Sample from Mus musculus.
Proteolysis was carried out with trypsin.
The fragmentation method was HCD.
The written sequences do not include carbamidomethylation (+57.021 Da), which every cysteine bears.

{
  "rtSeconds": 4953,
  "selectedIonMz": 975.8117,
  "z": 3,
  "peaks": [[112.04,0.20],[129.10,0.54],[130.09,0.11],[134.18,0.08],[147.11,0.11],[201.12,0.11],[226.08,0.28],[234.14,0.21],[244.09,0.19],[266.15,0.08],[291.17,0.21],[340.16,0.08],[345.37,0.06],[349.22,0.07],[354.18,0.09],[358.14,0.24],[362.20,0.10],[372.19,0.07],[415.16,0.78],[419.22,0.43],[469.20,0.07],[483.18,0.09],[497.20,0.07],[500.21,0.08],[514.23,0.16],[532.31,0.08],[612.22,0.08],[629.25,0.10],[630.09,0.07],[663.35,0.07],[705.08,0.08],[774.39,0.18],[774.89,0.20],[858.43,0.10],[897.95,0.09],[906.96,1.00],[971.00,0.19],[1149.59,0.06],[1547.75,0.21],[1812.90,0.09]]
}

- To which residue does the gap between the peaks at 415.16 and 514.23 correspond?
  A difference of 99.07 is observed; it matches valine (V), residue mass 99.07.

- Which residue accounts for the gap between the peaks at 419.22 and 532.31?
  The separation is 113.09, consistent with leucine or isoleucine (L/I) at residue mass 113.08.

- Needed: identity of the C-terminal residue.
  K, that is, lysine.

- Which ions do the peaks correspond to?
  147.11 -> y1 +K, 234.14 -> y2 +S, 291.17 -> y3 +G, 362.20 -> y4 +A, 419.22 -> y5 +G, 532.31 -> y6 +I, 663.35 -> y7 +M, 774.39 -> y15^2, 858.43 -> y17^2 +PA, 1812.90 -> y18 +P, 906.96 -> y18^2, 971.00 -> y19^2 +K, 244.09 -> b2 +(+42.01)-SN, 358.14 -> b3 +N, 415.16 -> b4 +G, 514.23 -> b5 +V, 629.25 -> b6 +D, 129.10 -> y1-18, 130.09 -> y1-17, 897.95 -> y18-18^2, 226.08 -> b2-18, 497.20 -> b5-17, 612.22 -> b6-17, 266.15 -> internal PPA, 372.19 -> internal QDK, 774.89 -> y15^2 M+1

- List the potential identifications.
  (+42.01)-SNNGVDIQDKPPAPPMRNTSTMIGAGSK (prob. 99%)

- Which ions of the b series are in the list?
  b2, b3, b4, b5 and b6.